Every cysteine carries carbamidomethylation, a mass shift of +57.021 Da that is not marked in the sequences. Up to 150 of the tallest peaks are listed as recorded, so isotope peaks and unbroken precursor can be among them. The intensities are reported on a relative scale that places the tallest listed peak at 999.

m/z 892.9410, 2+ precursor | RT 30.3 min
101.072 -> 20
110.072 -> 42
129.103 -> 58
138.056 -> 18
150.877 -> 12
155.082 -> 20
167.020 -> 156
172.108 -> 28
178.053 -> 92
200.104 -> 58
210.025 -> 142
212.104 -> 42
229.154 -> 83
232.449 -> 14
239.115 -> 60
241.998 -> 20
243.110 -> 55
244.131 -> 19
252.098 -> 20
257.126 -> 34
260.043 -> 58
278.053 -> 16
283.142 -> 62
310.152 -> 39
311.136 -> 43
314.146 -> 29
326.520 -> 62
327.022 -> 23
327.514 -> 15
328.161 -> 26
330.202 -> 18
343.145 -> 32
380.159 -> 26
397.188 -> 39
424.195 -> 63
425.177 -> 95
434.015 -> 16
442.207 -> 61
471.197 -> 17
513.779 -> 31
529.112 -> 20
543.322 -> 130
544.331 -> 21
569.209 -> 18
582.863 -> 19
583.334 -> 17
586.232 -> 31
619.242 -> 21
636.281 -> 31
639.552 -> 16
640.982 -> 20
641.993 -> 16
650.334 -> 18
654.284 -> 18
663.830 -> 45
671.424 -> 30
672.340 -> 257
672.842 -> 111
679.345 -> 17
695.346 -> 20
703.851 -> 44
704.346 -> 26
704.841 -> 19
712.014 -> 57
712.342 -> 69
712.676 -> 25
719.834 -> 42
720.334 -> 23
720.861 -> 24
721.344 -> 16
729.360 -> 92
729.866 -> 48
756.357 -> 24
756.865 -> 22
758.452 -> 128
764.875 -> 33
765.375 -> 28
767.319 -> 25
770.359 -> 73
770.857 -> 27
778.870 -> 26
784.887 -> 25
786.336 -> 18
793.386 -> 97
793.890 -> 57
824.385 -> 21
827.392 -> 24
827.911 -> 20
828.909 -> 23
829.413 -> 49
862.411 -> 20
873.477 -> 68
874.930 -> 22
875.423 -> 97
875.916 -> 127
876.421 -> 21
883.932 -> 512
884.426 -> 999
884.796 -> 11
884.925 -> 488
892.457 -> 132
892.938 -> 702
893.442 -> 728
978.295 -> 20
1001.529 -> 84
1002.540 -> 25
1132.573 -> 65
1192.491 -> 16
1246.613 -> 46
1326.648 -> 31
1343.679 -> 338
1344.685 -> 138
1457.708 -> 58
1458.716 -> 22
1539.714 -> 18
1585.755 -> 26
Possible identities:
- QAGANPNMQDSKGRTPL (0.99)
Elemental formula: C72H121N25O26S; Backbone bonds with an ion: 15 of 16; Protein match: Rabankyrin-5 (ANKFY1, Q9P2R3); Position in protein: 355-371; Observed mass: 1783.867 Da
Annotation: 101.072 a1, 172.108 a2, 200.104 b2, 212.104 int. NP, 229.154 y2, 239.115 b3-H2O, 243.110 int. GAN, 257.126 b3, 283.142 int. ANP, 310.152 b4-H2O, 311.136 b4-NH3, 314.146 int. AGAN, 328.161 b4, 330.202 y3, 343.145 int. PNM, 424.195 b5-H2O, 425.177 b5-NH3, 442.207 b5, 543.322 y5, 586.232 int. PNMQD, 636.281 b7-NH3, 663.830 y12-NH3++, 671.424 y6, 672.340 y12++, 672.842 y12++ iso1, 719.834 b14-NH3++, 720.334 b14-NH3++ iso1, 720.861 y13-NH3++, 729.360 y13++, 729.866 y13++ iso1, 756.357 y14-NH3++, 756.865 y14-NH3++ iso1, 758.452 y7, 764.875 y14++, 765.375 y14++ iso1, 767.319 b8-NH3, 770.359 b15-NH3++, 770.857 b15-NH3++ iso1, 778.870 b15++, 784.887 y15-NH3++, 793.386 y15++, 793.890 y15++ iso1, 827.392 b16++, 828.909 y16++, 873.477 y8, 883.932 parent-H2O++, 884.426 parent-NH3++, 884.925 parent-NH3++ iso1, 892.938 parent++, 893.442 parent++ iso1, 1001.529 y9, 1002.540 y9 iso1, 1132.573 y10, 1246.613 y11, 1326.648 y12-NH3, 1343.679 y12, 1344.685 y12 iso1, 1457.708 y13, 1458.716 y13 iso1, 1539.714 b15-NH3, 1585.755 y15

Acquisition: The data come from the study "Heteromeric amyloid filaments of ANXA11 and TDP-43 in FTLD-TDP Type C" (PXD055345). Sample source (organism): Homo sapiens. Conditions of this sample: material: prefrontal cortex, sarkosyl-insoluble filament extract; clinical group: FTLD-TDP type C; extract: sarkosyl-insoluble, chymotrypsin digest; fraction: 2. The enzyme used for digestion was chymotrypsin. Mass spectrometer Q Exactive Plus, fragmentation HCD.